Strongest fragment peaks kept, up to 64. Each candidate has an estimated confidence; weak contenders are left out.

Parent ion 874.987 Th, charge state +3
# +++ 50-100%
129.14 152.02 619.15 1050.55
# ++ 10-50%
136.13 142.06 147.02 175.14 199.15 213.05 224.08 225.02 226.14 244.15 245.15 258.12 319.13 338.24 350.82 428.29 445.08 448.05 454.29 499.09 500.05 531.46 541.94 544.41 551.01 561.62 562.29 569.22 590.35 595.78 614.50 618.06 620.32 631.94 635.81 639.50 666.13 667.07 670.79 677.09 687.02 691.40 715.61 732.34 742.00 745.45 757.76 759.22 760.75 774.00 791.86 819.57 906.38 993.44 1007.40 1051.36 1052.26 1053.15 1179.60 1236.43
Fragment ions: [(175.14, "y1"), (319.13, "y3"), (448.05, "y4"), (562.29, "y5"), (619.15, "y6 or y13^2"), (635.81, "y18^3"), (732.34, "y7"), (819.57, "y8"), (906.38, "y9"), (993.44, "y10"), (1050.55, "y11"), (1236.43, "y13")]
Top hit: ST(+79.97)PES(+79.97)GES(+79.97)DKESVGSSSLGNEGSR
Confidence: 0.20
Not ruled out: S(+79.97)T(+79.97)PESGES(+79.97)DKESVGSSSLGNEGSR (0.15); S(+79.97)T(+79.97)PES(+79.97)GESDKESVGSSSLGNEGSR (0.10); ST(+79.97)PESGES(+79.97)DKES(+79.97)VGSSSLGNEGSR (0.10)
Observed mass: 2621.939 Da

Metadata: The sample was obtained from Mus musculus. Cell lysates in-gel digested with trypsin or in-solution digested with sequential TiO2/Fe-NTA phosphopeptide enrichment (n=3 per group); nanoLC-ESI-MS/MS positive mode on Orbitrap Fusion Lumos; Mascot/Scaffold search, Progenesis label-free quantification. Sample conditions: material: endothelial cells; extract: phosphopeptide enrichment, TiO2. The measurements were made on Orbitrap Fusion Lumos. Expect fragment mass errors of up to 0.5 m/z.